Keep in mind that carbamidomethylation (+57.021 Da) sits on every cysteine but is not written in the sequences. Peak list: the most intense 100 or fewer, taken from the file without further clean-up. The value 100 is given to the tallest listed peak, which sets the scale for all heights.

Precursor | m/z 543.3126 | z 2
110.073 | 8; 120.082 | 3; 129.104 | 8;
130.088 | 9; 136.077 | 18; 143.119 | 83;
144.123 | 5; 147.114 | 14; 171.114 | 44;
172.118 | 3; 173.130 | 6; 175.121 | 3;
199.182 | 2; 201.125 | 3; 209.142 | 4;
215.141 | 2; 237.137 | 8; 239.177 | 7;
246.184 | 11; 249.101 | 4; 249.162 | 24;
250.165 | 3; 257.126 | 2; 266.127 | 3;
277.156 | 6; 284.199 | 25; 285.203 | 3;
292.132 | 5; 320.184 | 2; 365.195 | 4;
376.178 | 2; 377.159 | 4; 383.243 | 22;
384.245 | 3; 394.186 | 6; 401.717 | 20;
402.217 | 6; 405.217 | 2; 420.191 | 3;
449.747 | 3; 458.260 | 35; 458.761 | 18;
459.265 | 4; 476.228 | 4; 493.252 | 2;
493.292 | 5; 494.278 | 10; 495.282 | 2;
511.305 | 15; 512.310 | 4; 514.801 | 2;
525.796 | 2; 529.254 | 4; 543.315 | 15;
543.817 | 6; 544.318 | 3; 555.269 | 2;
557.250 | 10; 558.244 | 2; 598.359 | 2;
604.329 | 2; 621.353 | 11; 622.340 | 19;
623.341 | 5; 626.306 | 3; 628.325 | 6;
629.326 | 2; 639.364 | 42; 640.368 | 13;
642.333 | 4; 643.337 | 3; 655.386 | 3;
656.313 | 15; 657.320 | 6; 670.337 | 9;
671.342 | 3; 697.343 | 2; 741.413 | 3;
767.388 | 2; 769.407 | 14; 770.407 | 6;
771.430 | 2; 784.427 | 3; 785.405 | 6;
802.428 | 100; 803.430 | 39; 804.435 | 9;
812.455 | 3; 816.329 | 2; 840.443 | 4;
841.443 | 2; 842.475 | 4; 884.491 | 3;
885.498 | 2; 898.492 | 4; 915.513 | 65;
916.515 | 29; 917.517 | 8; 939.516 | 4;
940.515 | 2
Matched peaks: 147.114 (y1 +K), 246.184 (y2 +V), 383.243 (y3 +H), 511.305 (y4 +Q), 639.364 (y5 +Q), 320.184 (y5^2+), 802.428 (y6 +Y), 401.717 (y6^2+), 915.513 (y7 +L), 458.260 (y7^2+), 514.801 (y8^2+ +I), 171.114 (b2 +GI), 284.199 (b3 +L), 840.443 (b7), 939.516 (b8 +V), 129.104 (y1-H2O), 130.088 (y1-NH3), 493.292 (y4-H2O), 494.278 (y4-NH3), 622.340 (y5-NH3), 785.405 (y6-NH3), 898.492 (y7-NH3), 449.747 (y7-NH3^2+), 143.119 (a2), 543.315 (precursor^2+), 209.142 (internal HV-CO), 237.137 (internal HV), 249.162 (internal LY-CO), 257.126 (internal QQ), 266.127 (internal QH), 277.156 (internal LY), 292.132 (internal YQ), 365.195 (internal QHV), 394.186 (internal QQH), 405.217 (internal LYQ), 420.191 (internal YQQ), 557.250 (internal YQQH), 110.073 (immonium H), 136.077 (immonium Y), 144.123 (a2 isotope), 172.118 (b2 isotope), 250.165 (internal LY-CO isotope), 285.203 (b3 isotope), 384.245 (y3 isotope), 402.217 (y6^2+ isotope), 458.761 (y7^2+ isotope), 459.265 (y7^2+ 2nd isotope), 495.282 (y4-NH3 isotope), 512.310 (y4 isotope), 543.817 (precursor^2+ isotope), 544.318 (precursor^2+ 2nd isotope), 623.341 (y5-NH3 isotope), 640.368 (y5 isotope), 803.430 (y6 isotope), 804.435 (y6 2nd isotope), 841.443 (b7 isotope), 916.515 (y7 isotope), 917.517 (y7 2nd isotope), 940.515 (b8 isotope)
Match: GILYQQHVK
Reliability: near certain
Formula: C50H80N14O13; Calculated mass: 1084.6029 Da; Cleavages seen: 8 of 8; Organism: Homo sapiens

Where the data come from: Biological source: Homo sapiens. Fragmentation: HCD.